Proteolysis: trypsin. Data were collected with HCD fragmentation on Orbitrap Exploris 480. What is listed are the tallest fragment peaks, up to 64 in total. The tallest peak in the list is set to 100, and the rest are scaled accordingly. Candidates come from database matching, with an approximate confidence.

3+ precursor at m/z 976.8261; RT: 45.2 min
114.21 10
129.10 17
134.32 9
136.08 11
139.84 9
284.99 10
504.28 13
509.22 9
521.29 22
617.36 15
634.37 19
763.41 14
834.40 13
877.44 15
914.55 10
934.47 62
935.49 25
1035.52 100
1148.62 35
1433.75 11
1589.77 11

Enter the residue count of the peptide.
The peptide is 25 residues long.

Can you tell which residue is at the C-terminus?
The residue is arginine (R).

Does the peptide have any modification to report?
Yes, it is modified: propionamide on C9.

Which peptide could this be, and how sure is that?
FLKDLPSLC(pam)DEYDGLITGNEIFQAR
Assignment confidence: confident, 99%

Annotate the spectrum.
- 1035.52: y9
- 934.47: y8
- 1148.62: y10
- 521.29: y4
- 634.37: y5
- 617.36: b5
- 877.44: y7
- 763.41: y6
- 504.28: b4
- 834.40: b14^2
- 136.08: Imm-Y
- 1433.75: y13
- 914.55: b8

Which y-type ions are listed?
y4, y5, y6, y7, y8, y9, y10 and y13.

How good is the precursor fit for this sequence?
The mass error is +6.5 ppm, as the calculated m/z is 976.8198.

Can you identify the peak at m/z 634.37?
m/z 634.37, ion y5, the last 5 residues (IFQAR), charge 1+.

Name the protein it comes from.
NADH-quinone oxidoreductase subunit D (nuoD, A0A1M6KVT4, Desulfofundulus thermosubterraneus), residues 173 to 197.